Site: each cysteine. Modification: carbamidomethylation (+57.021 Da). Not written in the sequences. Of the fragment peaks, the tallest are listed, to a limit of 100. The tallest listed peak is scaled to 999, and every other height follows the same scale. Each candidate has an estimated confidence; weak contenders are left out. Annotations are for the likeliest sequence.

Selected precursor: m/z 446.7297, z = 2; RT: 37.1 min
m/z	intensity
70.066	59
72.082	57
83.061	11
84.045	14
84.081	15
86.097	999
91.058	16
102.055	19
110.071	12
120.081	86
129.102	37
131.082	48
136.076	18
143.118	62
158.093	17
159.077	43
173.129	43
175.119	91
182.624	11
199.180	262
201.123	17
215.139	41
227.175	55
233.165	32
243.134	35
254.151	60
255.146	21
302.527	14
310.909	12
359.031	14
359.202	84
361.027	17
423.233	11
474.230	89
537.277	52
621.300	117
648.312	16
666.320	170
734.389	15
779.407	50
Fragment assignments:
| m/z | ion |
|---|---|
| 175.119 | y1 +R |
| 359.202 | y3 +SP |
| 474.230 | y4 +D |
| 734.389 | y6 +LF |
| 159.077 | b2 +AS |
| 621.300 | b6 |
| 158.093 | y1-NH3 |
| 255.146 | y2-NH3 |
| 254.151 | b3-H2O |
| 131.082 | a2 |
| 173.129 | int(SL-CO) |
| 201.123 | int(SL) |
| 70.066 | imm. P |
| 86.097 | imm. L/I |
| 120.081 | imm. F |
Peptide candidates: {"ASLFDSPR": 0.99}
PTMs: none
Molecular formula: C39H61N11O13
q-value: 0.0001
Measured neutral mass: 891.445 Da
Order not fixed by the main ion series: A1-S2, L3-F4
Probably mixed in: LLENTFR [z=2] - b2 227.175, y3 423.233, y4 537.277, y5 666.320, y6 779.407

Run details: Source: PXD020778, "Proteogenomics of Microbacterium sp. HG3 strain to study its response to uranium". The biological material was derived from Microbacterium sp. Conditions of this sample: strain: HG3. Digestion enzyme: trypsin. These spectra were measured on Q Exactive HF.